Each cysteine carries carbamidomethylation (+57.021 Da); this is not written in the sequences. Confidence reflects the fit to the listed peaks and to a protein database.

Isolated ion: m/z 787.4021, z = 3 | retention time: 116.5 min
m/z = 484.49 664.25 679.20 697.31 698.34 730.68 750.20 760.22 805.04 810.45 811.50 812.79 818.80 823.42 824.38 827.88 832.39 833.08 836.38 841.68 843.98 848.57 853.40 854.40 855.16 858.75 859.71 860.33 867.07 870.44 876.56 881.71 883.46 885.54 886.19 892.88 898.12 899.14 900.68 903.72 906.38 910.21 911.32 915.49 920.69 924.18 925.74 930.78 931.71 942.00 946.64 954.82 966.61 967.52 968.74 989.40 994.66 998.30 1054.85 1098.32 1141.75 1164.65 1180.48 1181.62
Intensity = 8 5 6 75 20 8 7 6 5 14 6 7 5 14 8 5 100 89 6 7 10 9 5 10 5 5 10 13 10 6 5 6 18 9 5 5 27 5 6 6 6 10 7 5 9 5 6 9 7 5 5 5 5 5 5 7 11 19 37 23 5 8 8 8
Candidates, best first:
* DKAFTNEQFVKELIPSFLSM(ox) [0.90]
Modifications: oxidation on M20; Chemical formula: C108H166N24O33S; Calculated monoisotopic mass: 2359.1770 Da; Bond coverage: 5 of 19; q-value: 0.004; From protein: Aromatic amino acid aminotransferase C56E4.03 (SPAC56E4.03, O14192); Residues: 264-283; Protein's organism: Schizosaccharomyces pombe
Ion assignments: 697.31 -> y6, 698.34 -> y6 iso1, 810.45 -> y7, 811.50 -> y7 iso1, 823.42 -> b14-H2O++, 832.39 -> b14++, 998.30 -> b17++, 1054.85 -> b18++, 1098.32 -> b19++, 1180.48 -> b10 or y10

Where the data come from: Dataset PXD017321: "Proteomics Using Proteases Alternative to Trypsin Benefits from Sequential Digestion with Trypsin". This one is from Schizosaccharomyces pombe OY26. The sample: strain: oy26; material: whole cell lysate; extract: in-gel digest with AspN. Peptides were generated by digestion with Asp-N. The mass spectrometer used was LTQ Orbitrap Elite, with CID as the fragmentation method. Fragment m/z values are accurate only to about 0.5.